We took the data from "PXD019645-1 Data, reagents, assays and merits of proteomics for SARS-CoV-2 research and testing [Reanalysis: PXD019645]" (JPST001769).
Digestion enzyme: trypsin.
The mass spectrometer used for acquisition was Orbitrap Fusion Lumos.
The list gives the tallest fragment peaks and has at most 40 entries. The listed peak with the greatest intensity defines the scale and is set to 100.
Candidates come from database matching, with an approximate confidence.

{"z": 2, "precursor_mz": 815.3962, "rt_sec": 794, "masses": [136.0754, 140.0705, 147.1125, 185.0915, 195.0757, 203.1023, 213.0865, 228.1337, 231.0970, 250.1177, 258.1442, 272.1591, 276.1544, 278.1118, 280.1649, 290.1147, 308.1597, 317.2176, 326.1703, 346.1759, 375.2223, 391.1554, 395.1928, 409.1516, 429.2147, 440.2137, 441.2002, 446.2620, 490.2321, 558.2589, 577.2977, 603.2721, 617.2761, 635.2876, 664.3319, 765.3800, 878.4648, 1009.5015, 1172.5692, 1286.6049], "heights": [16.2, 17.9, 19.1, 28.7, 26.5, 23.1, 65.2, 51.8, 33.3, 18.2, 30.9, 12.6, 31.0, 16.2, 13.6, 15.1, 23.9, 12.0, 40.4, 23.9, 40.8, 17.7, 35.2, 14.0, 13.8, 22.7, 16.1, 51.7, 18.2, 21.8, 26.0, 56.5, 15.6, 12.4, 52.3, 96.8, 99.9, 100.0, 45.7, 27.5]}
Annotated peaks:
147.11: y1
276.15: y2
375.22: y3
446.26: y4
577.30: y5
664.33: y6
765.38: y7
878.46: y8
1009.50: y9
1172.57: y10
1286.60: y11
231.10: b2
258.14: y2-H2O
635.29: y11-NH3^2
213.09: b2-H2O
326.17: b3-H2O
440.21: b4-H2O
441.20: b4-NH3
603.27: b5-H2O
203.10: a2
228.13: LN internal
250.12: NY-CO internal
278.11: NY internal
290.11: SMA internal
346.18: MLT internal
409.15: NYM internal
136.08: imm. Y
First choice: ETLNYMLTSMAVEK
Confidence: 0.99
Other candidates: none found
Modified residues: none
Molecular formula: C70H116N16O24S2
Bond coverage: 12 of 13
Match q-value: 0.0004
Neutral mass: 1628.778 Da
Residues whose order the peaks leave open: E1-T2